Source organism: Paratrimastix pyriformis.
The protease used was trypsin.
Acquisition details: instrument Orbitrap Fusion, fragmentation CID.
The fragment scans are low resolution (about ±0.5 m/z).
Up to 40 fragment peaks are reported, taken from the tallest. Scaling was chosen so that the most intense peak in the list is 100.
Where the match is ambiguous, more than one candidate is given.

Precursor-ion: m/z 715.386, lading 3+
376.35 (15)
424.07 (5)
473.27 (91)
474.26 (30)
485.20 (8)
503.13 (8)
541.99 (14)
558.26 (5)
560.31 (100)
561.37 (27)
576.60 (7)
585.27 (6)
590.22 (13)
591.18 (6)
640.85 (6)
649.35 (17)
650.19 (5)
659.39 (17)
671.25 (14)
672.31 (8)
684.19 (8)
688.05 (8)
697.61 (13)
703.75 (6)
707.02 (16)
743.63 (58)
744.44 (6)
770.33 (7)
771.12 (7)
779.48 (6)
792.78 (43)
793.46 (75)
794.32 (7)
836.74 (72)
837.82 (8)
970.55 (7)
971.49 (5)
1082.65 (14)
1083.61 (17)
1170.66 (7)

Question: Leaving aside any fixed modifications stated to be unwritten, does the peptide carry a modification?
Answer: Yes, this peptide carries acetylation on the N-terminus and a TMT 6/10/11-plex tag on K17.

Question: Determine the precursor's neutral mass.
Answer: First m/z − 1.00728, then × 3: 2143.136 Da.

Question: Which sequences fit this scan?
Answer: [Acetyl]-MQQQIVQALSQMGVSPK[TMT6plex], probability 99%

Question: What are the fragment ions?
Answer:
y1 +K[TMT6plex] 376.35
y2 +P 473.27
y3 +S 560.31
y4 +V 659.39
y11^2 688.05
b4 558.26
b5 +I 671.25
b6 +V 770.33
b8^2 +QA 485.20
b9 +L 1082.65
b9^2 541.99
b10^2 +S 585.27
b11^2 +Q 649.35
b13^2 +MG 743.63
b14^2 +V 792.78
b15^2 +S 836.74
y2 13C 474.26
y3 13C 561.37
b5 13C 672.31

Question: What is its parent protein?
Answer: Armadillo-type protein (PAPYR_1914, A0ABQ8URK1), residues 1 to 17.

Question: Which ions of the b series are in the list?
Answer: b4, b5, b6, b8, b9, b10, b11, b13, b14 and b15.

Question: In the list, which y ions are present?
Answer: y1, y2, y3, y4 and y11.

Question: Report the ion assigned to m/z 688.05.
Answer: At m/z 688.05: y11^2, corresponding to the last 11 residues (QALSQMGVSPK), charge 2+.